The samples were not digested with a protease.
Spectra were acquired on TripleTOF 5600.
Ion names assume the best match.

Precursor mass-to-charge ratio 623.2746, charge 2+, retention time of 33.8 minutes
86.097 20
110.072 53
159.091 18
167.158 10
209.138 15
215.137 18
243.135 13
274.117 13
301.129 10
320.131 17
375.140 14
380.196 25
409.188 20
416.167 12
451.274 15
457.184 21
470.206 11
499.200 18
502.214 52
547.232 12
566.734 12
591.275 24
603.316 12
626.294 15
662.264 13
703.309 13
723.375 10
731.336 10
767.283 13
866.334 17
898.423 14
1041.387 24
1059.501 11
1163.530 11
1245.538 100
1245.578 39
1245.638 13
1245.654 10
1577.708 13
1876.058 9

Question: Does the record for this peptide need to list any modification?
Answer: Yes, report oxidation on M5.

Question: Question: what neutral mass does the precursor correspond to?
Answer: That works out to 1244.535 Da: (m/z − 1.00728) × 2.

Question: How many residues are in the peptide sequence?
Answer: Length: 9 residues.

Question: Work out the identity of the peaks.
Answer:
mz,ion
457.184,y3
767.283,y5
866.334,y6
502.214,y7(2+)
566.734,y8(2+)
243.135,b2
380.196,b3
626.294,b5
375.140,y5-18(2+)
215.137,a2
591.275,parent-64(2+)
1245.538,parent
547.232,internal HVM(ox)Y
86.097,imm L/I
110.072,imm H
159.091,imm W

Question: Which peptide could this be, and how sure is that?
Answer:
1. IEHVM(ox)YHDW	very strong, 99%

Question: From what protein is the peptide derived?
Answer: Small ribosomal subunit protein mS34 (MRPS34, P82930), residues 131 to 139.

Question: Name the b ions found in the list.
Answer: b2, b3 and b5.

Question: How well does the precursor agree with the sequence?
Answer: theoretical_mz=623.2715; error=+5.0 ppm.

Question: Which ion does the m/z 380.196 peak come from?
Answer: That's b3 at m/z 380.196, in other words the first 3 residues (IEH), charge 1+.